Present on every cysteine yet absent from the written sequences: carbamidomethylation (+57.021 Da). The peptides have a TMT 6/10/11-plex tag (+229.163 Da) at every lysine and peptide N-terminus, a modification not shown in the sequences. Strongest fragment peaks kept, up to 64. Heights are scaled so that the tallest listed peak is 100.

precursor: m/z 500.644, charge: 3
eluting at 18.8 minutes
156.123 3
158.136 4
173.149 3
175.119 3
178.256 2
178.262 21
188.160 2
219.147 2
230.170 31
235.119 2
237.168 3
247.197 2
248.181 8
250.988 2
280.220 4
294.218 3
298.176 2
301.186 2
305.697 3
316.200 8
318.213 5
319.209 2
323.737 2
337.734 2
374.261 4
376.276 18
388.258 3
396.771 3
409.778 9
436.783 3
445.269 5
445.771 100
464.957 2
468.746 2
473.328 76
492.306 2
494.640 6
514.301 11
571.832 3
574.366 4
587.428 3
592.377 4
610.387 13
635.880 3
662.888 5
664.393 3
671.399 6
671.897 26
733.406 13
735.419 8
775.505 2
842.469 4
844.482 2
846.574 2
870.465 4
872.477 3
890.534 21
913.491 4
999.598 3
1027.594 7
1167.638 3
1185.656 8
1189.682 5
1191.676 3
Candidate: KSTDHPK (99%)
Calculated monoisotopic mass: 1498.9076 Da
Backbone bonds with an ion: 6 of 6
Precursor neutral mass: 1498.910 Da
Order not fixed by the main ion series: none
Assignments:
m/z 230.170: whole tag
m/z 235.119: int HP
m/z 237.168: y(2)++
m/z 294.218: b(1)++
m/z 305.697: y(3)++
m/z 337.734: b(2)++
m/z 376.276: y(1)+
m/z 388.258: b(3)++
m/z 445.771: b(4)++
m/z 473.328: y(2)+
m/z 494.640: p-H2O+++
m/z 514.301: b(5)++
m/z 587.428: b(1)+
m/z 592.377: y(3)-H2O+
m/z 610.387: y(3)+
m/z 775.505: b(3)+
m/z 890.534: b(4)+
m/z 913.491: y(6)+
m/z 999.598: a(5)+
m/z 1027.594: b(5)+

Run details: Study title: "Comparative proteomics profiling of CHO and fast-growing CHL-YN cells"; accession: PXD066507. Organism(s): Cricetulus griseus. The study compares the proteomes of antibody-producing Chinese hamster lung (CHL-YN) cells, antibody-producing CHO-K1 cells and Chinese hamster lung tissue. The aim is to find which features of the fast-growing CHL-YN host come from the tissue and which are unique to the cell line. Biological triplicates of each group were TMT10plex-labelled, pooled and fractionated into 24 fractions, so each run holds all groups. Sample details: tmt channels: CHO-K1-IgG cells, CHL-YN-IgG cells, lung tissue (triplicates); fraction: 12. Digestion: trypsin. Note that the data were acquired on Orbitrap Fusion Lumos with HCD fragmentation.